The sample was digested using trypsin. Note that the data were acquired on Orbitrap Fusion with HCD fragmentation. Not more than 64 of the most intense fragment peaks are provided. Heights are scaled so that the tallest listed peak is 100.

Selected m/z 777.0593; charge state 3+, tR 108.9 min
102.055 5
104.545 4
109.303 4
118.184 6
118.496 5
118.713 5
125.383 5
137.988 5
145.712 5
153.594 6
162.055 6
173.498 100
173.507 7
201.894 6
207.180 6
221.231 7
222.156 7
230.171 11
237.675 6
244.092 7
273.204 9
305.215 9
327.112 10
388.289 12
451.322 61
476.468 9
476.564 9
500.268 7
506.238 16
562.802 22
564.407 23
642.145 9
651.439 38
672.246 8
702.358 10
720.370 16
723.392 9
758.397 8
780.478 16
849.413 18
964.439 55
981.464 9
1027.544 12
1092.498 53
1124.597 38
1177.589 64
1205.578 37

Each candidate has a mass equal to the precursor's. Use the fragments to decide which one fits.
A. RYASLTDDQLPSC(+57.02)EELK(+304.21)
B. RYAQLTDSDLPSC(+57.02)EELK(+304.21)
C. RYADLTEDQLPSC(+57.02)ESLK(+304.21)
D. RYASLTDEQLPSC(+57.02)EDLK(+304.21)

Pick C, RYADLTEDQLPSC(+57.02)ESLK(+304.21). Matched ions (b and y): 2 for A, 3 for B, 13 for C and 3 for D.

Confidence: 99%
Marked peaks: 1177.589 [a(10)+]; 451.322 [y(1)+]; 964.439 [b(8)+]; 1092.498 [b(9)+]; 651.439 [y(3)+]; 1124.597 [y(7)+]; 1205.578 [b(10)+]; 564.407 [y(2)+]; 562.802 [y(7)++]; 849.413 [b(7)+]; 506.238 [b(4)+]; 720.370 [b(6)+]; 780.478 [y(4)+]; 1027.544 [y(6)+]; 702.358 [b(6)-H2O+]; 305.215 [whole tag]; 244.092 [DQ internal]; 102.055 [imm E]